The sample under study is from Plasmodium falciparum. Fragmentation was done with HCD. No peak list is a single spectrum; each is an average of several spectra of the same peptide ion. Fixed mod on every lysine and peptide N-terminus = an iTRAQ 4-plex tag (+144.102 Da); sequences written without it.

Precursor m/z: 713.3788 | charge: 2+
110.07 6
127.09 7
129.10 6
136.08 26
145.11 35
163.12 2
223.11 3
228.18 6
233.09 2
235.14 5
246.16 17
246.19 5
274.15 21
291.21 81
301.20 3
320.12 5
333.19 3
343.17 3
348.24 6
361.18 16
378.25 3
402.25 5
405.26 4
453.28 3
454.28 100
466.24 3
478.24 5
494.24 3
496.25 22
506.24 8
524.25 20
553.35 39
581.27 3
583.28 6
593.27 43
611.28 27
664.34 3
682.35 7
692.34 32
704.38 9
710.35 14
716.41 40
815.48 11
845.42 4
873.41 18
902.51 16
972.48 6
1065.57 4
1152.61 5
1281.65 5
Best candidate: ESYSVYVYK
How sure: confident
Chemical formula: C62[13C]6H100N12[15N]2O19; Stretches of unproven order: none
Annotated peaks:
immonium Y 136.08
whole tag 145.11
a_1 246.16
b_1 274.15
y_1 291.21
a_2 333.19
b_2-H2O 343.17
b_2 361.18
y_2 454.28
a_3 496.25
b_3-H2O 506.24
b_3 524.25
y_3 553.35
a_4 583.28
b_4-H2O 593.27
b_4 611.28
a_5 682.35
b_5-H2O 692.34
parent-H2O²⁺ 704.38
b_5 710.35
y_4 716.41
y_5 815.48
a_6 845.42
b_6 873.41
y_6 902.51
b_7 972.48
y_7 1065.57
y_8 1152.61